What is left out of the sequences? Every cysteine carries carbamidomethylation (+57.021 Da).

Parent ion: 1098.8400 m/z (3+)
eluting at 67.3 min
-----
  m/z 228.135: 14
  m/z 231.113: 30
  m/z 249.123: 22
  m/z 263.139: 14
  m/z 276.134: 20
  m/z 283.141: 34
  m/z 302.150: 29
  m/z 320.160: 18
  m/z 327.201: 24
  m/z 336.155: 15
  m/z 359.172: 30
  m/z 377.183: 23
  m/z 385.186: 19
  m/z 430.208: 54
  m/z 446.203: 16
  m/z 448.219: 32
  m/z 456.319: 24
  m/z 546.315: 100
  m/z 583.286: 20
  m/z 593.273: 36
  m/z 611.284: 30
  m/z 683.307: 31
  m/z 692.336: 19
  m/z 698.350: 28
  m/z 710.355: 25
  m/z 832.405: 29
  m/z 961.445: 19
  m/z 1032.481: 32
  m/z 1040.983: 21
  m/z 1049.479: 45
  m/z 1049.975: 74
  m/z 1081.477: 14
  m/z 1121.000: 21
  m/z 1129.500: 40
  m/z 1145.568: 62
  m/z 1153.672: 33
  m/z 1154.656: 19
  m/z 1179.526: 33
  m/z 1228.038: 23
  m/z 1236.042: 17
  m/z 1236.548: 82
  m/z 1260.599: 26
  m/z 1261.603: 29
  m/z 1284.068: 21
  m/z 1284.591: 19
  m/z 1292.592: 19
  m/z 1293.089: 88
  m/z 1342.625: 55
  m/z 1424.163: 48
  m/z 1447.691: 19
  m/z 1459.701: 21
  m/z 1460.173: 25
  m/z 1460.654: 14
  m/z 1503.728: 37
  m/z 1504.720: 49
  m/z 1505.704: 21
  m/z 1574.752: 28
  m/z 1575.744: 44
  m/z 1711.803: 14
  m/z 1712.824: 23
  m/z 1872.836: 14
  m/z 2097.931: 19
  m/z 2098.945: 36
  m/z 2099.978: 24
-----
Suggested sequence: GAFTAYVIN[+0.9840]VCPECHAGSVDLAENGDGRWK (confidence 50%)
Identified fragments: {"546.315": "y4+", "832.405": "y7+", "961.445": "y8+", "1032.481": "y9+", "1145.568": "y10+", "1260.599": "y11+", "1503.728": "y14+", "1574.752": "y15+", "1711.803": "y16+", "2097.931": "y19+", "1049.479": "y19++", "1129.500": "y20++", "1236.548": "y22++", "1293.089": "y23++", "1342.625": "y24++", "1424.163": "y25++", "276.134": "b3+", "377.183": "b4+", "448.219": "b5+", "611.284": "b6+", "710.355": "b7+", "1228.038": "y22-NH3++", "1284.068": "y23-H2O++", "1284.591": "y23-NH3++", "359.172": "b4-H2O+", "430.208": "b5-H2O+", "593.273": "b6-H2O+", "692.336": "b7-H2O+", "583.286": "a6+", "231.113": "FT-H2O internal", "249.123": "FT internal", "263.139": "YV internal", "302.150": "AFT-H2O internal", "320.160": "AFT internal", "336.155": "TAY internal", "1049.975": "y19++ isotope", "1261.603": "y11+ isotope", "1504.720": "y14+ isotope", "1575.744": "y15+ isotope", "2098.945": "y19+ isotope"}

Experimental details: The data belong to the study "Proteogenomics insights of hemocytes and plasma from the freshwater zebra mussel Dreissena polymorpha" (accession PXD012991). Sample: Dreissena polymorpha. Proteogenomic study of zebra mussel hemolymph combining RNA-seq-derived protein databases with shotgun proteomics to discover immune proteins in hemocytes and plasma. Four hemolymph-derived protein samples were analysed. Enzyme used for proteolysis: trypsin. For these measurements the instrument was Q Exactive.